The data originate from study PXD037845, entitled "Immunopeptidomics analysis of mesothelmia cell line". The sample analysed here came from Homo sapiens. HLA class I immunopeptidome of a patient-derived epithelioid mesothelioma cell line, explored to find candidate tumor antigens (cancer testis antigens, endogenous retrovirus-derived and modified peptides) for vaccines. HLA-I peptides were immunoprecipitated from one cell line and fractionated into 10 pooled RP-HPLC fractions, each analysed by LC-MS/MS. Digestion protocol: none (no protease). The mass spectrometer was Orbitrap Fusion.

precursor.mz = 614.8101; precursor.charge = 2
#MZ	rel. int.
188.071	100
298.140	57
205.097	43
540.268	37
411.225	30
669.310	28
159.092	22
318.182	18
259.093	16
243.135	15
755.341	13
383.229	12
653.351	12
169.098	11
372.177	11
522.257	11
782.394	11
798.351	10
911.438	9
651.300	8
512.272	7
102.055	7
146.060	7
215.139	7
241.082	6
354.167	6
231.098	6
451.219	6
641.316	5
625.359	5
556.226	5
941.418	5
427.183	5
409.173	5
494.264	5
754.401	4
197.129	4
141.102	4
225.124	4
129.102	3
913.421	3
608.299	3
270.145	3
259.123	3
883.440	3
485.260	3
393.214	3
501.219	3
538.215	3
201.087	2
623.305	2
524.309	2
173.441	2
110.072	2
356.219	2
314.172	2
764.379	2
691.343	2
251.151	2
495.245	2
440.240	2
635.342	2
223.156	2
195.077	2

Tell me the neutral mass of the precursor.
1227.606 Da, where the mass equals 2 times (m/z − 1.00728).

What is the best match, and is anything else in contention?
EELPAEIELW 99%

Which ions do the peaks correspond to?
- a1, 102.055
- immonium W, 159.092
- y1, 205.097
- a2, 231.098
- b2-H2O, 241.082
- b2, 259.093
- int(PAE), 298.140
- int(AEI), 314.172
- y2, 318.182
- b3-H2O, 354.167
- int(IEL), 356.219
- b3, 372.177
- int(ELPA), 411.225
- b4-H2O, 451.219
- int(EIEL), 485.260
- a5, 512.272
- b5-H2O, 522.257
- b5, 540.268
- a6, 641.316
- b6-H2O, 651.300
- int(PAEIEL), 653.351
- b6, 669.310
- a7, 754.401
- b7-H2O, 764.379
- b7, 782.394
- a8, 883.440
- b8, 911.438